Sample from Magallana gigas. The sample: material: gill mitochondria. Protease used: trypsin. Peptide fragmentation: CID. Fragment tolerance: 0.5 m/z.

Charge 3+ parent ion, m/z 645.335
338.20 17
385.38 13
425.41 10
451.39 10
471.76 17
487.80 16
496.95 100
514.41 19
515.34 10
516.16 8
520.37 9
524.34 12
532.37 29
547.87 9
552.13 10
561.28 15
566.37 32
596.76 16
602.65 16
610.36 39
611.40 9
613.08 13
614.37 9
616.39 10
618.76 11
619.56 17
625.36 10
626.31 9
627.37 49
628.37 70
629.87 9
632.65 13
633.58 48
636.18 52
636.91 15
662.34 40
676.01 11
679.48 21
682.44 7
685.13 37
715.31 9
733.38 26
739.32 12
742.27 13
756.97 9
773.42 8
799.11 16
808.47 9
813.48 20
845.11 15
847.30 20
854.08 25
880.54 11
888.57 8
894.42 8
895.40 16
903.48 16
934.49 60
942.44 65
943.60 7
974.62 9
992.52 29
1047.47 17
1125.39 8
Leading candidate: GAVTKVEQEPSEIDLYR (secure)
Formula: C84H136N22O30
Cleavages seen: 13 of 16
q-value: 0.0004
Neutral mass: 1932.983 Da
Fragment assignments:
338.20 17 y2
385.38 13 ?
425.41 10 ?
451.39 10 y3
471.76 17 b9²⁺
487.80 16 ?
496.95 100 y8²⁺
514.41 19 ?
515.34 10 ?
516.16 8 ?
520.37 9 b10²⁺
524.34 12 ?
532.37 29 ?
547.87 9 ?
552.13 10 ?
561.28 15 y9²⁺
566.37 32 y4
596.76 16 ?
602.65 16 ?
610.36 39 ?
611.40 9 ?
613.08 13 ?
614.37 9 ?
616.39 10 ?
618.76 11 ?
619.56 17 ?
625.36 10 y10²⁺
626.31 9 ?
627.37 49 ?
628.37 70 b12²⁺
629.87 9 ?
632.65 13 ?
633.58 48 ?
636.18 52 ?
636.91 15 ?
662.34 40 ?
676.01 11 ?
679.48 21 y5
682.44 7 ?
685.13 37 b13²⁺
715.31 9 ?
733.38 26 ?
739.32 12 y12²⁺
742.27 13 b14²⁺
756.97 9 ?
773.42 8 ?
799.11 16 b15²⁺
808.47 9 y6
813.48 20 b8
845.11 15 ?
847.30 20 ?
854.08 25 y14²⁺
880.54 11 b16²⁺
888.57 8 ?
894.42 8 ?
895.40 16 y7
903.48 16 y15²⁺
934.49 60 ?
942.44 65 b9
943.60 7 b9 M+1
974.62 9 ?
992.52 29 y8
1047.47 17 ?
1125.39 8 ?